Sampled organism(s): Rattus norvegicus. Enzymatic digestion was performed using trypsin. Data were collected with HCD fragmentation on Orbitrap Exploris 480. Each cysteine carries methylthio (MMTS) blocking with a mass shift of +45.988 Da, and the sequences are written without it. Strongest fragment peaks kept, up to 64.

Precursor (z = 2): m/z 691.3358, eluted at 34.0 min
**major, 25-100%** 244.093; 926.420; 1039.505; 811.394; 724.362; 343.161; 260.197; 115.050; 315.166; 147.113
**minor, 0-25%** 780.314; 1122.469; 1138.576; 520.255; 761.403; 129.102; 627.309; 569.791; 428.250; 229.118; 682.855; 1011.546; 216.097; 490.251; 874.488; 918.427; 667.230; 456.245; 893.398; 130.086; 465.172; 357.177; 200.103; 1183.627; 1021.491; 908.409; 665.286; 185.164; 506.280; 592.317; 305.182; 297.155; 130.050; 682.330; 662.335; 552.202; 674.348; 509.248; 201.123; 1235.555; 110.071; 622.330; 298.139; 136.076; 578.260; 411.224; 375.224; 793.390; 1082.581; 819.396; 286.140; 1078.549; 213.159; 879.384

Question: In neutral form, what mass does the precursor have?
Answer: Mass (neutral) 1380.657 Da, computed as (m/z − 1.00728) × 2.

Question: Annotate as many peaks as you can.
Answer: y1 (147.113), y2 (260.197), y3 (375.224), y4 (490.251), y5 (627.309), y6 (724.362), y7 (811.394), y8 (926.420), y9 (1039.505), y9++ (520.255), y10 (1138.576), y10++ (569.791), b2 (115.050), b3 (244.093), b4 (343.161), b5 (456.245), b11 (1122.469), b12 (1235.555), y1-H2O (129.102), y1-NH3 (130.086), y7-H2O (793.390), y8-H2O (908.409), y9-H2O (1021.491), a3 (216.097), a4 (315.166), a5 (428.250), prec-H2O++ (682.330), int VL-CO (185.164), int EV-CO (201.123), int VL (213.159), int EV (229.118), int GEV (286.140), int PHDD (465.172), int PHDDI (578.260), imm. H (110.071)

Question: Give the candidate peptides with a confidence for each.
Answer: GGEVLDSPHDDIK
Probability correct: 99%
Alternatives: none in contention
Probably co-isolated: AQTAHIVLEDGTK (2+), giving b2 (200.103), y3 (305.182), b5 (509.248), b6 (622.330), y6 (662.335), y7 (761.403), y8 (874.488), y9 (1011.546), b10 (1078.549), y10 (1082.581), y11 (1183.627)